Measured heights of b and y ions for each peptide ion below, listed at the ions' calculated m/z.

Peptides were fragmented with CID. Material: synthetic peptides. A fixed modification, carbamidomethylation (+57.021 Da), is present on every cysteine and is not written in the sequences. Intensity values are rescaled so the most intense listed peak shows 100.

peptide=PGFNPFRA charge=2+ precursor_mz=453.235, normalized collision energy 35
155.081 17 b2
246.156 4 y2
302.150 16 b3
302.664 3 y5++
376.198 6 y6++
393.224 4 y3
408.711 32 b7++
416.193 34 b4
490.277 100 y4
604.320 38 y5
660.314 3 b6
751.389 26 y6
808.410 25 y7

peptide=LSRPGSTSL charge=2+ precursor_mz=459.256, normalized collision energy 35
132.102 3 y1
201.123 9 b2
219.134 29 y2
320.182 8 y3
350.193 6 b7++
357.224 85 b3
359.198 2 y7++
393.709 100 b8++
402.714 5 y8++
407.214 2 y4
511.299 4 b5
561.288 78 y6
598.331 16 b6
699.378 47 b7
717.389 17 y7
786.410 41 b8
804.421 13 y8

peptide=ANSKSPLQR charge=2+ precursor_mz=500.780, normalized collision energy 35
175.119 34 y1
257.161 1 y4++
303.178 6 y2
349.695 2 b7++
364.724 2 y6++
416.262 71 y3
488.246 1 b5
585.299 100 b6
698.383 49 b7
728.441 2 y6
826.442 78 b8

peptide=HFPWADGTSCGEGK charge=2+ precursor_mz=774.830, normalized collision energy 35
285.135 26 b2
550.229 1 y5
568.267 1 b4
632.767 4 y12++
637.261 2 y6
639.304 2 b5
706.301 16 y13++
738.309 3 y7
754.331 9 b6
795.330 13 y8
910.357 4 y9
912.400 1 b8
981.394 5 y10
999.432 1 b9
1167.474 2 y11
1264.526 100 y12
1345.527 4 b12
1402.548 2 b13
1411.595 3 y13

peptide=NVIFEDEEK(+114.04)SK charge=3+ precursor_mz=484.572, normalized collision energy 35
214.119 7 b2
327.203 3 b3
476.283 1 y3
563.257 16 y8++
605.325 2 y4
619.799 100 y9++
669.333 2 y10++

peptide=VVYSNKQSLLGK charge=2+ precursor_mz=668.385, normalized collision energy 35
199.144 2 b2
204.134 4 y2
317.218 9 y3
362.207 2 b3
430.302 3 y4
444.269 2 y8++
487.785 8 y9++
517.334 7 y5
563.282 1 b5
569.317 100 y10++
618.851 20 y11++
645.393 9 y6
691.377 1 b6
773.488 8 y7
819.436 3 b7
887.531 10 y8
906.468 2 b8
974.563 20 y9
1019.552 4 b9
1132.636 8 b10
1137.626 24 y10
1189.658 3 b11

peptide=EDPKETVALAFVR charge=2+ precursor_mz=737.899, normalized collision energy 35
388.245 1 y7++
421.256 2 y3
492.293 3 y4
503.290 2 y9++
567.338 2 y10++
599.267 1 b5
605.377 3 y5
615.864 100 y11++
673.377 3 y12++
676.414 7 y6
700.315 2 b6
775.482 4 y7
870.420 2 b8
876.530 6 y8
1005.573 10 y9
1054.542 1 b10
1345.747 1 y12

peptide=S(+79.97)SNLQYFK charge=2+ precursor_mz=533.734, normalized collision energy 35
255.038 15 b2
294.181 49 y2
349.697 3 y5++
369.081 31 b3
406.719 16 y6++
450.235 6 y7++
457.245 99 y3
482.165 42 b4
585.303 71 y4
610.223 30 b5
698.387 100 y5
773.287 19 b6
812.430 17 y6
899.462 1 y7
920.355 24 b7

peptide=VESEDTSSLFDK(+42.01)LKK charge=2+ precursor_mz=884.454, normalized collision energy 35
275.208 3 y2
316.150 2 b3
388.292 3 y3
445.193 2 b4
510.808 1 y8++
554.324 2 y9++
558.397 30 y4
560.220 6 b5
604.848 10 y10++
661.268 3 b6
662.361 14 y11++
673.424 20 y5
726.883 10 y12++
747.354 1 b13++
748.300 3 b7
770.399 100 y13++
811.401 25 b14++
820.493 55 y6
835.332 17 b8
933.577 19 y7
948.416 4 b9
1020.609 32 y8
1095.484 3 b10
1107.641 39 y9
1208.688 42 y10
1210.511 11 b11
1323.715 21 y11
1380.617 3 b12
1452.758 4 y12
1493.701 5 b13
1539.790 11 y13
1621.796 3 b14

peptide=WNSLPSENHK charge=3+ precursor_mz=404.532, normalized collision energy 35
199.611 3 y3++
284.172 19 y2
301.130 13 b2
356.175 100 y6++
398.215 6 y3
412.717 10 y7++
456.233 55 y8++
513.254 52 y9++
527.257 6 y4
533.241 13 b9++
614.289 13 y5
711.342 35 y6

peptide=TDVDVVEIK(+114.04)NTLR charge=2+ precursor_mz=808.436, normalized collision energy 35
288.203 5 y2
316.150 7 b3
389.251 12 y3
429.761 1 y6++
431.177 22 b4
494.283 5 y7++
503.294 48 y4
530.246 33 b5
543.817 3 y8++
593.351 7 y9++
629.314 23 b6
650.865 16 y10++
700.399 21 y11++
721.380 2 b12++
745.432 75 y5
758.357 26 b7
858.516 42 y6
871.441 25 b8
987.558 100 y7
1086.627 82 y8
1113.579 19 b9
1185.695 12 y9
1227.622 5 b10
1300.722 8 y10
1328.669 5 b11
1441.753 10 b12

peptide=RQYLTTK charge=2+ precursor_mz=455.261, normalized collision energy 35
147.113 24 y1
231.650 6 y4++
248.160 42 y2
285.167 6 b2
313.181 3 y5++
331.685 6 b5++
349.208 30 y3
377.211 6 y6++
448.230 21 b3
462.292 3 y4
561.314 70 b4
625.356 9 y5
662.362 100 b5
753.414 9 y6
763.410 91 b6

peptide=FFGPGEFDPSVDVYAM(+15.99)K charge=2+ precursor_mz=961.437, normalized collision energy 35
365.185 4 y3
464.726 3 y8++
528.249 12 y4
627.317 10 y5
635.282 9 b6
742.344 16 y6
782.351 22 b7
785.858 51 y14++
814.369 100 y15++
841.412 2 y7
897.378 36 b8
928.444 3 y8
1025.497 89 y9
1081.463 1 b10
1140.524 30 y10
1180.531 8 b11
1287.593 33 y11
1295.558 7 b12
1394.626 8 b13
1416.635 3 y12
1473.657 2 y13
1557.690 4 b14
1570.709 2 y14
1627.731 3 y15
1628.727 4 b15
1775.762 1 b16

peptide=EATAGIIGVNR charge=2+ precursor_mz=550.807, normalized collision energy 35
175.119 3 y1
201.087 2 b2
289.162 28 y2
302.135 3 b3
373.172 5 b4
388.230 12 y3
400.243 3 y8++
430.193 3 b5
445.252 100 y4
450.767 14 y9++
486.285 1 y10++
543.277 17 b6
558.336 91 y5
656.361 25 b7
671.420 11 y6
713.383 4 b8
728.441 39 y7
799.478 13 y8
812.451 8 b9
900.526 8 y9
926.494 2 b10